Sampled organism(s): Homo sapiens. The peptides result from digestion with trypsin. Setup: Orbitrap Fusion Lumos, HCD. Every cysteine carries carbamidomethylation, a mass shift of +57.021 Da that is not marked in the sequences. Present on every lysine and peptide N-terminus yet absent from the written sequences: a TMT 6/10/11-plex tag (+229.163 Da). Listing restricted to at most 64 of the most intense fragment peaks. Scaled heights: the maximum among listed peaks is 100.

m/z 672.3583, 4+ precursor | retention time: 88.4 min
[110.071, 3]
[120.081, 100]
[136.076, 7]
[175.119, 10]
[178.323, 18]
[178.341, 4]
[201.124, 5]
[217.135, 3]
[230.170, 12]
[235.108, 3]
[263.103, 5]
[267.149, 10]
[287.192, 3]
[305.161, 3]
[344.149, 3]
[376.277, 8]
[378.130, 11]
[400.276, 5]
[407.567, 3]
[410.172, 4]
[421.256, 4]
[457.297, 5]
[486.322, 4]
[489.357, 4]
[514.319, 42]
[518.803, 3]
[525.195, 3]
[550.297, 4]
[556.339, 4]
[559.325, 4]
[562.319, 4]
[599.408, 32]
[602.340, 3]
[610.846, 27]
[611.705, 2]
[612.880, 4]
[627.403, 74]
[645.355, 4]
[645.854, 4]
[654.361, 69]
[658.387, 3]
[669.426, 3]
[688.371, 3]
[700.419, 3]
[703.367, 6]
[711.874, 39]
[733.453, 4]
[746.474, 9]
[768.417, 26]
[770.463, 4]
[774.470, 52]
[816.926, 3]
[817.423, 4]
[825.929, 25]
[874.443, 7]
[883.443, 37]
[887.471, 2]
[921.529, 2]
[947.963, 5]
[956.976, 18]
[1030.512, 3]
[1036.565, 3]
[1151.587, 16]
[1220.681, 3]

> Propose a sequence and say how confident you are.
GIGGIFFDDLDSPSKEEVFR (99%)

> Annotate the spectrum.
y1 (175.119) | y3 (421.256) | y4 (550.297) | y6++ (518.803) | y7++ (562.319) | y8 (1220.681) | y8++ (610.846) | y8+++ (407.567) | y9++ (654.361) | y10++ (711.874) | y11++ (768.417) | y12++ (825.929) | y13++ (883.443) | y14++ (956.976) | y15++ (1030.512) | b1 (287.192) | b2 (400.276) | b3 (457.297) | b4 (514.319) | b5 (627.403) | b6 (774.470) | b8 (1036.565) | b9 (1151.587) | y2-NH3 (305.161) | y9-H2O++ (645.355) | y9-NH3++ (645.854) | y10-NH3++ (703.367) | y12-H2O++ (816.926) | y12-NH3++ (817.423) | y13-H2O++ (874.443) | a4 (486.322) | a5 (599.408) | a6 (746.474) | int FD-CO (235.108) | int FD (263.103) | int FDD (378.130) | int FFD (410.172) | int FFDD (525.195) | Imm-F (120.081) | whole tag (230.170)

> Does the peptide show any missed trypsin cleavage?
1 missed, following K15.

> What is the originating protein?
Oxygen-dependent coproporphyrinogen-III oxidase, mitochondrial (CPOX, P36551), residues 333 to 352.

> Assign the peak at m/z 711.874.
Identity of m/z 711.874: y10++ - the last 10 residues (DSPSKEEVFR), charge 2+.